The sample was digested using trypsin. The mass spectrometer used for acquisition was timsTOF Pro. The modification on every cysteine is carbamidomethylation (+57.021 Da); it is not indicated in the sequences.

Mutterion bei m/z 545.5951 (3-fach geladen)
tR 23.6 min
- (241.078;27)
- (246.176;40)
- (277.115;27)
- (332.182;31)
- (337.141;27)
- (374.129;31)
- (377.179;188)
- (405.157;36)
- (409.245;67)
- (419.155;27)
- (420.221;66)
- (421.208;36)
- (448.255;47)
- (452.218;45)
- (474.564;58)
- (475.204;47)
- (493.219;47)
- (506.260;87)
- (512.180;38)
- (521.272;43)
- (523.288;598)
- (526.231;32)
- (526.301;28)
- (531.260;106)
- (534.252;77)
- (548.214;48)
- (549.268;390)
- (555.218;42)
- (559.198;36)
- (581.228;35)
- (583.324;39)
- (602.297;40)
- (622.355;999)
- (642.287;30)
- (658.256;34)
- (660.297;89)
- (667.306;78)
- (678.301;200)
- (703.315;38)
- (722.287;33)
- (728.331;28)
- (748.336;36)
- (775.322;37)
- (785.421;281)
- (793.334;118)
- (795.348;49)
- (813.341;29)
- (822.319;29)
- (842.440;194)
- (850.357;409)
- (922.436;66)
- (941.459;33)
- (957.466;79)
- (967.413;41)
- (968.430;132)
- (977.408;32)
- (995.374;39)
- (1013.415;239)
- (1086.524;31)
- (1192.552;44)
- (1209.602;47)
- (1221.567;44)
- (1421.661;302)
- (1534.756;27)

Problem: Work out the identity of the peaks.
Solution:
int. YVN 377.179
y3 409.245
b4 420.221
y4-NH3 506.260
a5 521.272
y4 523.288
b5-H2O 531.260
b5 549.268
y5 622.355
b6-H2O 660.297
b6 678.301
b7-H2O 775.322
y6 785.421
b7 793.334
y7 842.440
b8 850.357
y8 957.466
b9 1013.415

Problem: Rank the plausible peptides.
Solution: KYGAEEDGYVNYVK (0.99)